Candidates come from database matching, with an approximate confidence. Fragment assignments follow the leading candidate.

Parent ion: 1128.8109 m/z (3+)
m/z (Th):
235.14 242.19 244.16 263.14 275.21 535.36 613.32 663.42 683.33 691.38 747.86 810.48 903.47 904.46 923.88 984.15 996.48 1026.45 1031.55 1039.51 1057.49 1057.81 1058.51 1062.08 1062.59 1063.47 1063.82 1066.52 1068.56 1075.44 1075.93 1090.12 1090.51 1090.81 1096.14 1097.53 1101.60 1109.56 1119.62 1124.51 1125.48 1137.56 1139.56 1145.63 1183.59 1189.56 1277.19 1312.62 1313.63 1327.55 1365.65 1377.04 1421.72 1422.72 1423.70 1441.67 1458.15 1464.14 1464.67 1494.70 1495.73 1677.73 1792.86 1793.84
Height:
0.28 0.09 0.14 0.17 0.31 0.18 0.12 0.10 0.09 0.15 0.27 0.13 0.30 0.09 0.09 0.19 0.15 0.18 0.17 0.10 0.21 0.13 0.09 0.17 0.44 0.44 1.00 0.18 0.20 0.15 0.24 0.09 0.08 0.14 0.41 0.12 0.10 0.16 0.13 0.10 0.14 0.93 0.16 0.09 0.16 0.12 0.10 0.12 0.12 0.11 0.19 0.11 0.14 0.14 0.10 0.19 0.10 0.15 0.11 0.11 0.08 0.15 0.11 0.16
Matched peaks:
275.21	y(2)
535.36	y(4)
663.42	y(5)
810.48	y(6)
1068.56	y(8)
1183.59	y(9)
1312.62	y(10)
1441.67	y(11)
263.14	b(2)
691.38	b(6)
903.47	b(8)
1066.52	b(9)
1137.56	b(10)
1365.65	b(12)
683.33	b(12)²⁺
1494.70	b(13)
747.86	b(13)²⁺
1075.44	y(17)-H3PO4²⁺
235.14	a(2)
1109.56	a(10)
1096.14	precursor-H3PO4³⁺
242.19	internal IK
904.46	b(8) M+1
1075.93	y(17)-H3PO4²⁺ M+1
1313.63	y(10) M+1
Peptide: YVSGKRPDYAPMES[Phospho]S[Phospho]DEEDEEFQFIKK (0.99)
Modifications: phosphorylation on S14 and phosphorylation on S15
Calculated mass: 3383.3982 Da
Share of listed intensity explained: 45%

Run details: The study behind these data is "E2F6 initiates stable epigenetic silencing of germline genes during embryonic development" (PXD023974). The sample was sourced from Mus musculus. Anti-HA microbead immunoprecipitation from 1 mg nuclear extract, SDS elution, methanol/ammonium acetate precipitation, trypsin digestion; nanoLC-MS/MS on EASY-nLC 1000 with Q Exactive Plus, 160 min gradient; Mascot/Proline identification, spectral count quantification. Measured on Q Exactive Plus.